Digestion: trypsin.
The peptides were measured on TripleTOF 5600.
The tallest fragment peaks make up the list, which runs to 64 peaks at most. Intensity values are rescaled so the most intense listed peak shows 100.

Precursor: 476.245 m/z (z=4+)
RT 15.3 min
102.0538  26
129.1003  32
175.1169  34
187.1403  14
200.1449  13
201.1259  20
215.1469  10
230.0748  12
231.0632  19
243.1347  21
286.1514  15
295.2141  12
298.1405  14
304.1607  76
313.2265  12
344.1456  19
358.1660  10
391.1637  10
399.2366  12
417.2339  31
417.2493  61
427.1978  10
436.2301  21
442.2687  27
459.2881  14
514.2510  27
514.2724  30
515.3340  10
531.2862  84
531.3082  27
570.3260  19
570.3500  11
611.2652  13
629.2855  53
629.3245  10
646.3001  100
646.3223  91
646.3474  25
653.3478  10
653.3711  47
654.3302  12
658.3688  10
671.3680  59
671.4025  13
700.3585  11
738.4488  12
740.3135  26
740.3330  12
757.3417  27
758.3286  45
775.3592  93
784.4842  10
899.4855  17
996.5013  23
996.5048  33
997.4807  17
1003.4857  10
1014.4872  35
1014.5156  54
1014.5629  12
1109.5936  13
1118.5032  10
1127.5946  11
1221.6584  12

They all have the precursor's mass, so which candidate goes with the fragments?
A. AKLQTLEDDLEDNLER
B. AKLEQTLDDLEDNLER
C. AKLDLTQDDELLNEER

Choice B (AKLEQTLDDLEDNLER). Series b and y, matched ions: 12 for A, 15 for B and 3 for C.

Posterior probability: 99%
Peak annotations:
175.1169 y1
304.1607 y2
417.2493 y3
531.2862 y4
646.3223 y5
775.3592 y6
1003.4857 y8
1118.5032 y9
313.2265 b3
442.2687 b4
570.3260 b5
671.3680 b6
899.4855 b8
1014.5156 b9
1127.5946 b10
286.1514 y2-H2O
399.2366 y3-H2O
629.2855 y5-NH3
757.3417 y6-H2O
758.3286 y6-NH3
295.2141 b3-H2O
653.3711 b6-H2O
996.5013 b9-H2O
997.4807 b9-NH3
1109.5936 b10-H2O
231.0632 int(DD)
243.1347 int(LE)
344.1456 int(LDD)
102.0538 imm(E)